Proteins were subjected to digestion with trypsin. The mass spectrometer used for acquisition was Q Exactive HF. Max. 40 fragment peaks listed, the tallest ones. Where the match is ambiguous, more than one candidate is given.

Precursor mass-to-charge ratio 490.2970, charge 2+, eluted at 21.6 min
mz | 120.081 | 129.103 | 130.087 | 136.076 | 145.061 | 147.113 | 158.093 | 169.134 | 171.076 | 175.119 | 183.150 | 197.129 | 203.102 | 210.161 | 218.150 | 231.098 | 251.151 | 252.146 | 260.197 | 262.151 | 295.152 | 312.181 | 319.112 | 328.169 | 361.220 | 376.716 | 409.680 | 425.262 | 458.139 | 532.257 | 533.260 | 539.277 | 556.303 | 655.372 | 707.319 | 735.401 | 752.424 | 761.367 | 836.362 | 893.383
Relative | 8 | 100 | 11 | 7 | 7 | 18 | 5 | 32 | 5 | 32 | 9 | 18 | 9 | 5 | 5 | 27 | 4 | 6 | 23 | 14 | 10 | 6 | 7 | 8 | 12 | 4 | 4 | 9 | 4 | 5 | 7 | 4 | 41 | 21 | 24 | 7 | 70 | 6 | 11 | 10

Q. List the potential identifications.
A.
1. KVPVMLHR (prob. 0.99)

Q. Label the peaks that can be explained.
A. y_1-NH3 (158.09), y_1 (175.12), b_2-H2O (210.16), y_2-NH3 (295.15), y_2 (312.18), int. PVM (328.17), y_6 2+ (376.72), y_3 (425.26), y_4-NH3 (539.28), y_4 (556.30), y_5 (655.37), y_6-NH3 (735.40), y_6 (752.42)